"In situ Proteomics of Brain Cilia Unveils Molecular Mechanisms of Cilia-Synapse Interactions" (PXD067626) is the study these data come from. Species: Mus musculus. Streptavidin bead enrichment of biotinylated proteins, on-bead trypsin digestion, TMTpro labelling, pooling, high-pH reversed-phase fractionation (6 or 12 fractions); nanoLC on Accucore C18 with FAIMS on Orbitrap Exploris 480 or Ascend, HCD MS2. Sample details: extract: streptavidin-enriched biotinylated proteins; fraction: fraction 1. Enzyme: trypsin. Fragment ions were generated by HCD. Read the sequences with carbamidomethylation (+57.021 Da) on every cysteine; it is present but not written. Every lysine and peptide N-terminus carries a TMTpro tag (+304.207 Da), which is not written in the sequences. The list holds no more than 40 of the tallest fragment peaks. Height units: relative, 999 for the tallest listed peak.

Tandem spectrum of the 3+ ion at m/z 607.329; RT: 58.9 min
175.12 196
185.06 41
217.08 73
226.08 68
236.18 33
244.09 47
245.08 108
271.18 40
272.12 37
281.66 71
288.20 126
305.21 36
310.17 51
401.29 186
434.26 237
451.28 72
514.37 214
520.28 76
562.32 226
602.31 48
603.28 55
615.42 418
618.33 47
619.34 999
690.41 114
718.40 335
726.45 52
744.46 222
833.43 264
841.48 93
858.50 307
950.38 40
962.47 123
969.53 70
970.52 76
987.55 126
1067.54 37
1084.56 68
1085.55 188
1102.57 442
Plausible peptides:
1. EQGVDENETLLLR [near certain, 99%]
PTMs: only the fixed ones
Backbone bonds with an ion: 12 of 12
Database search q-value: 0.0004
Neutral mass: 1818.965 Da
Order not shown by the fragments: none
What each peak is: 175.12 y1, 217.08 internal-DE-28, 226.08 internal-EN-18, 244.09 internal-EN, 245.08 internal-DE, 271.18 y2-17, 272.12 internal-GVD, 288.20 y2, 305.21 tag ion, 401.29 y3, 434.26 b1, 514.37 y4, 562.32 b2, 602.31 b3-17, 615.42 y5, 619.34 b3, 690.41 a4, 718.40 b4, 726.45 y6-18, 744.46 y6, 833.43 b5, 841.48 y7-17, 858.50 y7, 962.47 b6, 969.53 y8-18, 970.52 y8-17, 987.55 y8, 1084.56 y9-18, 1085.55 y9-17, 1102.57 y9